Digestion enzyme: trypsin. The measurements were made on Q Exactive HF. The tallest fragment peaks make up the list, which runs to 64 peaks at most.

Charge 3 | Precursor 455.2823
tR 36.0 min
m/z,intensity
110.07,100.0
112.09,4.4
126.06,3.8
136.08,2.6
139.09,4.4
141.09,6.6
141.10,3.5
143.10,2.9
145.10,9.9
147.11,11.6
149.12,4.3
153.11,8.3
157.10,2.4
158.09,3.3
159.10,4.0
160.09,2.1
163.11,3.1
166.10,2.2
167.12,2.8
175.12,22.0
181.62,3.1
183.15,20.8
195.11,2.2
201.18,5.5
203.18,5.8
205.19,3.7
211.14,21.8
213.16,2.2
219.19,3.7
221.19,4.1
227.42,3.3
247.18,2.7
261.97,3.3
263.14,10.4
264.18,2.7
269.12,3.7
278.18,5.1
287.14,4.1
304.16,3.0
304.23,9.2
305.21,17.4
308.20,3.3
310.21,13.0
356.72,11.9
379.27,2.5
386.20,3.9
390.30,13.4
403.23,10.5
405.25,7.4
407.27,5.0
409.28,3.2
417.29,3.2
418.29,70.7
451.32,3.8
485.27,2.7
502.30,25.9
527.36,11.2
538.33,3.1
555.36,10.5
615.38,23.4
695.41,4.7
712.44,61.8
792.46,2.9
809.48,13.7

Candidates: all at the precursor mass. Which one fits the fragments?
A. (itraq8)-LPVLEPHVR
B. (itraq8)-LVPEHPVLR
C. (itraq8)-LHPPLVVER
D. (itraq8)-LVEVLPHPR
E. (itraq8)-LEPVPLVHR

The answer is C.

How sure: 99%
Fragment annotation:
175.12  y1
304.16  y2
403.23  y3
502.30  y4
615.38  y5
308.20  y5(2+)
712.44  y6
356.72  y6(2+)
809.48  y7
405.25  y7(2+)
418.29  b1
555.36  b2
278.18  b2(2+)
158.09  y1-17
287.14  y2-17
386.20  y3-17
485.27  y4-17
695.41  y6-17
792.46  y7-17
390.30  a1
527.36  a2
167.12  internal PP-28
183.15  internal PL-28
195.11  internal PP
211.14  internal PL
213.16  internal LV
310.21  internal PLV
407.27  internal PPLV
409.28  internal PLVV
110.07  imm(H)
112.09  imm(R-17)